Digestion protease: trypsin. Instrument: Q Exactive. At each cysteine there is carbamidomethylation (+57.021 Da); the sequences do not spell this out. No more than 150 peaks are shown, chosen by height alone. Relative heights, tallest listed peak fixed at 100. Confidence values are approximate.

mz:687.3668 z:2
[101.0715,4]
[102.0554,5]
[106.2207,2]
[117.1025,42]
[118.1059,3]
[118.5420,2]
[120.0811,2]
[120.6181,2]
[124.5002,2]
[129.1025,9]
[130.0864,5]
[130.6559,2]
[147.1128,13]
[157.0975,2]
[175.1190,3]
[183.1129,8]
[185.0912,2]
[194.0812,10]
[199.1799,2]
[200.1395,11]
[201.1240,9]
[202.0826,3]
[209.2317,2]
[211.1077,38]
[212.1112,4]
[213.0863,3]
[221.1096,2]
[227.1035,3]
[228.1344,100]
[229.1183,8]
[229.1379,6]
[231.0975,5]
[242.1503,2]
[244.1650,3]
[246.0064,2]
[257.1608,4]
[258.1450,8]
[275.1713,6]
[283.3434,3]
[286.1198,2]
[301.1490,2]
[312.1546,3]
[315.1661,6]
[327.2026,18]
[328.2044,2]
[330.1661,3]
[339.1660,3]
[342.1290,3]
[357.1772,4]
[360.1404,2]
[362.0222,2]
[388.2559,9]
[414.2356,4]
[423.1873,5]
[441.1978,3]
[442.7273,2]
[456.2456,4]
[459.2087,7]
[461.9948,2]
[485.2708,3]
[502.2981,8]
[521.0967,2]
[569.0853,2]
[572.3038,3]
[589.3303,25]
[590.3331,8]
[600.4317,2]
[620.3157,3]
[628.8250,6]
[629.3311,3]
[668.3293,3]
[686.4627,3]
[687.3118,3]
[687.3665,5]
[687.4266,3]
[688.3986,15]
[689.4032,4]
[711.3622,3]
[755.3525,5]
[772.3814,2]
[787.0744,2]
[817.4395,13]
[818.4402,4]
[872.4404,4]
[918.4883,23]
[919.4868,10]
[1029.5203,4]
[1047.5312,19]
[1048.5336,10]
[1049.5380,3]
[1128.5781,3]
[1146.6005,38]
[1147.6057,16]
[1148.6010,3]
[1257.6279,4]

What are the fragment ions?
101.0715 → immonium Q
102.0554 → immonium E
129.1025 → y(1)-H2O
130.0864 → y(1)-NH3
147.1128 → y(1)
200.1395 → a(2)
201.1240 → internal VE-CO
202.0826 → internal SN
211.1077 → b(2)-NH3
212.1112 → b(2)-NH3 isotope
213.0863 → internal ET-H2O
228.1344 → b(2)
229.1183 → internal VE
229.1379 → b(2) isotope
231.0975 → internal ET
242.1503 → internal LQ
257.1608 → y(2)-H2O
258.1450 → y(2)-NH3
275.1713 → y(2)
301.1490 → internal VSN
312.1546 → internal VET-H2O
315.1661 → internal SNL
327.2026 → b(3)
328.2044 → b(3) isotope
330.1661 → internal VET
339.1660 → internal QVE-H2O
342.1290 → internal ETE-H2O
357.1772 → internal QVE
360.1404 → internal ETE
388.2559 → y(3)
414.2356 → internal VSNL
456.2456 → b(4)
459.2087 → internal VETE
485.2708 → y(4)-NH3
502.2981 → y(4)
572.3038 → y(5)-NH3
589.3303 → y(5)
590.3331 → y(5) isotope
628.8250 → y(11)-H2O++
629.3311 → y(11)-H2O++ isotope
668.3293 → b(6)-H2O
687.3665 → precursor++
817.4395 → y(7)
818.4402 → y(7) isotope
872.4404 → b(8)
918.4883 → y(8)
919.4868 → y(8) isotope
1029.5203 → y(9)-H2O
1047.5312 → y(9)
1048.5336 → y(9) isotope
1049.5380 → y(9) 2nd isotope
1146.6005 → y(10)
1147.6057 → y(10) isotope
1148.6010 → y(10) 2nd isotope
1257.6279 → y(11)-NH3

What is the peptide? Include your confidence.
VQVETEVSNLQK
Estimated confidence: 99%